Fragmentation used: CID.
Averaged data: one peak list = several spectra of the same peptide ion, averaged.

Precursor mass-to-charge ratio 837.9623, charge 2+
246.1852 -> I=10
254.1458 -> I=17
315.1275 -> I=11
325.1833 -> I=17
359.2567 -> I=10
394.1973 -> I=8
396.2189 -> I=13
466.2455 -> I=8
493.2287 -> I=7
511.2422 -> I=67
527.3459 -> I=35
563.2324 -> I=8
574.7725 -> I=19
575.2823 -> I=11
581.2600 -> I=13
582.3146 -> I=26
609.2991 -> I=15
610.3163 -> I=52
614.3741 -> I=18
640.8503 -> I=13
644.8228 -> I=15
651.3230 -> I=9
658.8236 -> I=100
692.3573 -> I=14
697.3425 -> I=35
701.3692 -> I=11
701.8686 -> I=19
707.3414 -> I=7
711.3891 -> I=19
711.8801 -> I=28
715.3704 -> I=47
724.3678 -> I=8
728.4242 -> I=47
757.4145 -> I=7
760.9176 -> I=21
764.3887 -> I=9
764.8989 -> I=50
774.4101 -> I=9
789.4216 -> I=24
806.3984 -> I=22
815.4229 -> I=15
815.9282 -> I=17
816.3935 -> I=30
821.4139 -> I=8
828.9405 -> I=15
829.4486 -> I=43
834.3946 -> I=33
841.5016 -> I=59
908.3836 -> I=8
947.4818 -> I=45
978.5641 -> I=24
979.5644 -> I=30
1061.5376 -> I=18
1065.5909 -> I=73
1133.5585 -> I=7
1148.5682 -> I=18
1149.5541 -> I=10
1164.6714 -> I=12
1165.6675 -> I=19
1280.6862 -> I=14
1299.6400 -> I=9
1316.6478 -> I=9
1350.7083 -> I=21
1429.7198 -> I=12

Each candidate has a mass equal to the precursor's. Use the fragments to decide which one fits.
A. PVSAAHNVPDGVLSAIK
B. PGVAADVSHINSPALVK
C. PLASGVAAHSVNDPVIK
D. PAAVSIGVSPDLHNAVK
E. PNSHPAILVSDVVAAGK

Answer: B

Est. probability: 99%
Ions assigned: 658.82 b14++, 1065.59 y10, 511.24 b6, 841.50 y8, 610.32 b7, 764.90 b16++, 728.42 y7, 715.37 b15++, 947.48 b10, 829.45 precursor-NH3++, 527.35 y5, 697.34 b8, 834.39 b9, 816.39 b9-H2O, 711.88 y14++ isotope, 582.31 a7, 789.42 y16++, 978.56 y9, 806.40 a9, 760.92 y15++, 1350.71 y13, 711.39 y14++, 574.77 b12++, 614.37 y6, 1061.54 b11, 1148.57 b12, 254.15 b3, 325.18 b4, 828.94 precursor-H2O++, 396.22 b5, 1164.67 y11, 1429.72 b15, 575.28 b12++ isotope, 1149.55 b12 isotope, 359.26 y3, 246.19 y2, 1299.64 b14-NH3, 1316.65 b14, 493.23 b6-H2O